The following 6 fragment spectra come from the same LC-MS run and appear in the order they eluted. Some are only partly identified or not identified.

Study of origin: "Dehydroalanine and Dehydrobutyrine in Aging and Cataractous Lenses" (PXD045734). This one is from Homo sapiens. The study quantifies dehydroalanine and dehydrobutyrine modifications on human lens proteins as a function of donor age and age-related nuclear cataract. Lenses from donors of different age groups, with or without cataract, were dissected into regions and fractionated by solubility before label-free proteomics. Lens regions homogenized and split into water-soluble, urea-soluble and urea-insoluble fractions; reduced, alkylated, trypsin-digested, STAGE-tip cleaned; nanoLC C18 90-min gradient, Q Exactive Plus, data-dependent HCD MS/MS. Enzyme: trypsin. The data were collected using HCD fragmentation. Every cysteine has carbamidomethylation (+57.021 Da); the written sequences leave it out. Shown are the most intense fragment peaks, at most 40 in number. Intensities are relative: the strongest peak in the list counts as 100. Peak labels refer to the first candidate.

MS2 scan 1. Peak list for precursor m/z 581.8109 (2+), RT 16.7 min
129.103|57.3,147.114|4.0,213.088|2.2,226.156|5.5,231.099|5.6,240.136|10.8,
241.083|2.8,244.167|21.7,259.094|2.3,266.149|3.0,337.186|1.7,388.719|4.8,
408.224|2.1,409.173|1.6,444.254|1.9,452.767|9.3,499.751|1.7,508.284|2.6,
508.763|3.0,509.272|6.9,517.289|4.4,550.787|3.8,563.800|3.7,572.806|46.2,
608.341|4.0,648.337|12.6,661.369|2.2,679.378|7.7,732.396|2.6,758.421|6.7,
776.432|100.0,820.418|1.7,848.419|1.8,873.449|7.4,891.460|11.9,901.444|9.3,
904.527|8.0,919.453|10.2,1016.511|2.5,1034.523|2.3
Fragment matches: no ion series assigned
Match: no confident match

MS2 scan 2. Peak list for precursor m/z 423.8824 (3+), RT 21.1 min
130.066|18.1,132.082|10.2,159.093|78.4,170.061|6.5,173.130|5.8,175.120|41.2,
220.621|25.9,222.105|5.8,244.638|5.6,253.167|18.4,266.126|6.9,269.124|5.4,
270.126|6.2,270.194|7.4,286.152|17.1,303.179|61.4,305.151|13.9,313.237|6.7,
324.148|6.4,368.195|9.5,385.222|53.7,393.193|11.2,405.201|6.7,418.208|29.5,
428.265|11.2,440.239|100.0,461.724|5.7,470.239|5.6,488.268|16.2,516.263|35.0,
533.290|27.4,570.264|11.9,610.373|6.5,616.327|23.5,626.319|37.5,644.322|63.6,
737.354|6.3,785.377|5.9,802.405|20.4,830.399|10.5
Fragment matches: 159.09 [imm. W]; 175.12 [y1]; 220.62 [y3²⁺]; 253.17 [b2-NH3]; 266.13 [int HQ]; 270.19 [b2]; 286.15 [y2-NH3]; 303.18 [y2]; 305.15 [y4-NH3²⁺]; 324.15 [int WH]; 368.20 [b3-NH3]; 385.22 [b3]; 418.21 [precursor-NH3³⁺]; 440.24 [y3]; 488.27 [a4]; 516.26 [b4]; 570.26 [y8-NH3²⁺]; 616.33 [a5]; 626.32 [y4]; 644.32 [b5]; 737.35 [y5-NH3]; 802.41 [a6]; 830.40 [b6]
Match: IRDMQWHQR
Confidence: 0.99
Next best: n/a

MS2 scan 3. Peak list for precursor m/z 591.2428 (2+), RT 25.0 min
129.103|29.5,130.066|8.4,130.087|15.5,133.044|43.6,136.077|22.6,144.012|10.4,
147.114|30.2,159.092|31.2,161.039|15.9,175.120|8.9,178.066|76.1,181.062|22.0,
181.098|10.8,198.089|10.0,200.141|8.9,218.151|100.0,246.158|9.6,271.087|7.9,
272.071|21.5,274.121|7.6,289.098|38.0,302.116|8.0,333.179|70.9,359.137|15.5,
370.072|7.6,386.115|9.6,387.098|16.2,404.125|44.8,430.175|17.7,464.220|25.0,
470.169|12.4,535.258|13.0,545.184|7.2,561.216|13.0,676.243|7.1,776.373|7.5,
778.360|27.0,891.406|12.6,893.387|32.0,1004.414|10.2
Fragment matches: 129.10 [y1-H2O]; 130.09 [y1-NH3]; 133.04 [a1]; 147.11 [y1]; 159.09 [imm. W]; 200.14 [y2-H2O]; 218.15 [y2]; 271.09 [b2-H2O]; 272.07 [b2-NH3]; 274.12 [int DW-CO]; 289.10 [b2]; 302.12 [int DW]; 333.18 [y3]; 359.14 [int DWG]; 386.12 [b3-H2O]; 387.10 [b3-NH3]; 404.13 [b3]; 430.18 [int QDW]; 464.22 [y4]; 535.26 [y5]; 778.36 [y7]; 893.39 [y8]; 1004.41 [y9-NH3]
Match: CQDWGAMDAK
Confidence: 0.99
Next best: n/a

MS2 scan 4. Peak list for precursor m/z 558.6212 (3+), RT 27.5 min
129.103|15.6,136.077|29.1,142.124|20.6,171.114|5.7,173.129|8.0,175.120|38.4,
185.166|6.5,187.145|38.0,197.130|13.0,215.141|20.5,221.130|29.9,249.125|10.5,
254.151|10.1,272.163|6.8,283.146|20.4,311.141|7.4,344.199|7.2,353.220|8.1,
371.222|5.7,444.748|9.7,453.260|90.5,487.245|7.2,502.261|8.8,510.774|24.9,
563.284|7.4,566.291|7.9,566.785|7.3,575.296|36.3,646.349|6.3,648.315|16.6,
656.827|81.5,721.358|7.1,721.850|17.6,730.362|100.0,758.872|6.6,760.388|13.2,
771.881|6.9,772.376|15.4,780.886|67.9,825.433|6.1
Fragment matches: 136.08 [imm. Y]; 175.12 [y1]; 187.15 [a2]; 197.13 [b2-H2O]; 215.14 [b2]; 221.13 [int TF-CO]; 249.13 [int TF]; 283.15 [int FY-CO]; 311.14 [int FY]; 344.20 [b3-H2O]; 444.75 [y7-NH3²⁺]; 453.26 [y7²⁺]; 487.25 [y11³⁺]; 502.26 [y8-NH3²⁺]; 510.77 [y8²⁺]; 566.29 [y9-H2O²⁺]; 566.79 [y9-NH3²⁺]; 575.30 [y9²⁺]; 646.35 [y5-NH3]; 648.32 [y10-NH3²⁺]; 656.83 [y10²⁺]; 721.36 [y11-H2O²⁺]; 721.85 [y11-NH3²⁺]; 730.36 [y11²⁺]; 760.39 [y6-NH3]; 771.88 [y12-H2O²⁺]; 772.38 [y12-NH3²⁺]; 780.89 [y12²⁺]
Match: ITFYEDKNFQGRR
Confidence: 0.99
Next best: n/a

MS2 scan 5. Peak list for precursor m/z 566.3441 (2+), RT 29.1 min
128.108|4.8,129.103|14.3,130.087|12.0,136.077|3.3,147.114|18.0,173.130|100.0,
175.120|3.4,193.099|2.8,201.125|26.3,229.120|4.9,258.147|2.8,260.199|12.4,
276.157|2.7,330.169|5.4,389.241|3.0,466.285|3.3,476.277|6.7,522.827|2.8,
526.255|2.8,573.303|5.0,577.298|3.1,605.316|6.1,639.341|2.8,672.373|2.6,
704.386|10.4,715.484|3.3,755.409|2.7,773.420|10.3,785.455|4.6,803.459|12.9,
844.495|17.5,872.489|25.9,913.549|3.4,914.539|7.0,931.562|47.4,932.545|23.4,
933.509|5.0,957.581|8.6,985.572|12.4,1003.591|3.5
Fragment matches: 129.10 [y1-H2O]; 130.09 [y1-NH3]; 147.11 [y1]; 173.13 [a2]; 201.13 [b2]; 260.20 [y2]; 466.29 [y8²⁺]; 522.83 [y9²⁺]; 573.30 [b5]; 715.48 [y6]; 755.41 [b7-H2O]; 773.42 [b7]; 844.50 [a8]; 872.49 [b8]; 913.55 [y8-H2O]; 914.54 [y8-NH3]; 931.56 [y8]; 957.58 [a9]; 985.57 [b9]
Match: SISERLSVLK
Confidence: 0.99
Next best: n/a
Further peaks fit a co-eluting peptide: TVEVVESIEK (2+, m/z 566.81): 276.16 [y2]; 330.17 [b3]; 389.24 [y3]; 476.28 [y4]; 605.32 [y5]; 704.39 [y6]; 803.46 [y7]

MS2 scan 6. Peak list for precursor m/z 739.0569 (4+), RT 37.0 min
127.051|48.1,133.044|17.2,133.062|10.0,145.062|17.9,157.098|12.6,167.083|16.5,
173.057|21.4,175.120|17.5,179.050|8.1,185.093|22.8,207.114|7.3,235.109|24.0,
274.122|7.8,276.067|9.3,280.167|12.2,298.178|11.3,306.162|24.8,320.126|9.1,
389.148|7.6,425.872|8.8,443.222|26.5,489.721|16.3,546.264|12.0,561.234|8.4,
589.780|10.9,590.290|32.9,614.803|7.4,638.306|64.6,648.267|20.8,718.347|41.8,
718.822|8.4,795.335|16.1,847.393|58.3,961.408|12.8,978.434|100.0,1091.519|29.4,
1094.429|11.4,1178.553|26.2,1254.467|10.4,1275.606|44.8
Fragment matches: no ion series assigned
Match: no reliable match